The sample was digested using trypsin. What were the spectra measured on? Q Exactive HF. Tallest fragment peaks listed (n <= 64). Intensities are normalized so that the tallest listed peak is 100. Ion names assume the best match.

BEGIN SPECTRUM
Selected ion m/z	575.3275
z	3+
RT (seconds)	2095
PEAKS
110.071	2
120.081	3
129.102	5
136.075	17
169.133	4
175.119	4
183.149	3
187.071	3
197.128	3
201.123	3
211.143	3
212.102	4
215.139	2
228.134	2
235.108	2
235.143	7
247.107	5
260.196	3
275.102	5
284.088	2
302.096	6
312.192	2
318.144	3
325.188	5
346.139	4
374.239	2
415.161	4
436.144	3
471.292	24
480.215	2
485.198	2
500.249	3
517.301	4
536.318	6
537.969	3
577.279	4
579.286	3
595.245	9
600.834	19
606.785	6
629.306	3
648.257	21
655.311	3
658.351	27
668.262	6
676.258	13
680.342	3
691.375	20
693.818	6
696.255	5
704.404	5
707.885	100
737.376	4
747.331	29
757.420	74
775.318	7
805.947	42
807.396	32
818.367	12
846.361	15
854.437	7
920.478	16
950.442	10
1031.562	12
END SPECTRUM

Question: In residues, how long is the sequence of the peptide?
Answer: Number of residues: 16.

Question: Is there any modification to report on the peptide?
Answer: None to report.

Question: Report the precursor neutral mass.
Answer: It is 1722.961 Da, since (m/z − 1.00728) × 3 gives that value.

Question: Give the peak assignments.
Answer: 175.119 is y1, 517.301 is y5, 536.318 is y10²⁺, 600.834 is y11²⁺, 658.351 is y12²⁺, 707.885 is y13²⁺, 757.420 is y14²⁺, 805.947 is y15²⁺, 211.143 is b2, 183.149 is a2, 169.133 is int(PV-CO), 187.071 is int(EG), 197.128 is int(PV)

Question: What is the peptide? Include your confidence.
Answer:
* LPVVDEEGRLVGLATR (firm)